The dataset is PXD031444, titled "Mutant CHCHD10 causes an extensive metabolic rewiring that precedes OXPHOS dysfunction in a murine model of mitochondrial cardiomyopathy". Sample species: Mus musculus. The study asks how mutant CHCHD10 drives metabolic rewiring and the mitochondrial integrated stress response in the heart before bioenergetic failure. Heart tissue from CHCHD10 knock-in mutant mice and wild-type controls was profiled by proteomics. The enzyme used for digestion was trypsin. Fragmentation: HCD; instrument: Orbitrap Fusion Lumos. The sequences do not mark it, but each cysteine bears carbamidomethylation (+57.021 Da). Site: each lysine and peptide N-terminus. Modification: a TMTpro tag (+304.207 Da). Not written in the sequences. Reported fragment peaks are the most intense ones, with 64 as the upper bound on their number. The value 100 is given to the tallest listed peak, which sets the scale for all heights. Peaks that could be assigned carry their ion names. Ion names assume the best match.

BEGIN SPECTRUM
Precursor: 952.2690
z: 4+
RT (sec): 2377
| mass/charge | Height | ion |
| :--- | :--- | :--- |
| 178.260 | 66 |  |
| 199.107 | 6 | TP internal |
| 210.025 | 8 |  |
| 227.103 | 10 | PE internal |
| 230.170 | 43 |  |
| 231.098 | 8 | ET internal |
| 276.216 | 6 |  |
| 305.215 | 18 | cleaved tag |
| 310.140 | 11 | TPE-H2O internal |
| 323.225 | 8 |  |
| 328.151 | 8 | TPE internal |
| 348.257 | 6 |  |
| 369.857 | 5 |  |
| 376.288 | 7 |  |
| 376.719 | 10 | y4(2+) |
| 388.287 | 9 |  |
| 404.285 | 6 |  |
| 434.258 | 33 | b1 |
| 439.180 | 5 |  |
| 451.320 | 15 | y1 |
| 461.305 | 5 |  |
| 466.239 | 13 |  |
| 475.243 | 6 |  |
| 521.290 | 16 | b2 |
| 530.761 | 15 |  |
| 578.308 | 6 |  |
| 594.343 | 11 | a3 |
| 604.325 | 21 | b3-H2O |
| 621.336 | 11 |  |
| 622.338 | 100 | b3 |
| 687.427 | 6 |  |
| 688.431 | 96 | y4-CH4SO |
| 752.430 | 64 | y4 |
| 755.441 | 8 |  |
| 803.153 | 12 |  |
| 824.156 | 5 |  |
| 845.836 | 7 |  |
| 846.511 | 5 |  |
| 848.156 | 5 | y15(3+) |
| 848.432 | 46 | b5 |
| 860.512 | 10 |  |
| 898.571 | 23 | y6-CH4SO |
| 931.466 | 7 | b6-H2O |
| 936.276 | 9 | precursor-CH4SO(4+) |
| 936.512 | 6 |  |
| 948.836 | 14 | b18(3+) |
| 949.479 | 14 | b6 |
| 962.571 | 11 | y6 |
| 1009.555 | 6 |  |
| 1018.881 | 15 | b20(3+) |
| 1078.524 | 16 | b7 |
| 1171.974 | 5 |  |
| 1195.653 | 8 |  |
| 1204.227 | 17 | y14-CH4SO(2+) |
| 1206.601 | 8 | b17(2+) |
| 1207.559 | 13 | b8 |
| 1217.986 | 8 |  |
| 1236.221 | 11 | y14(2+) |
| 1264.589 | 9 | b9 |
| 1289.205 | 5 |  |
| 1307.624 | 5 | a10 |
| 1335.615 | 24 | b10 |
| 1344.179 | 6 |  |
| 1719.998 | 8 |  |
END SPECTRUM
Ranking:
* ESTPETEEGAPTTSEEKKPIPGM(ox)K	very strong
Molecular formula: C140[13C]28H277N31[15N]8O56S | Calculated mass: 3805.0449 Da | Bonds covered: 13 of 23 | Organism: Mus musculus | Observed mass: 3805.047 Da | Order taken from the database: P4-E5, P11-K17, P19-I20, P21-M23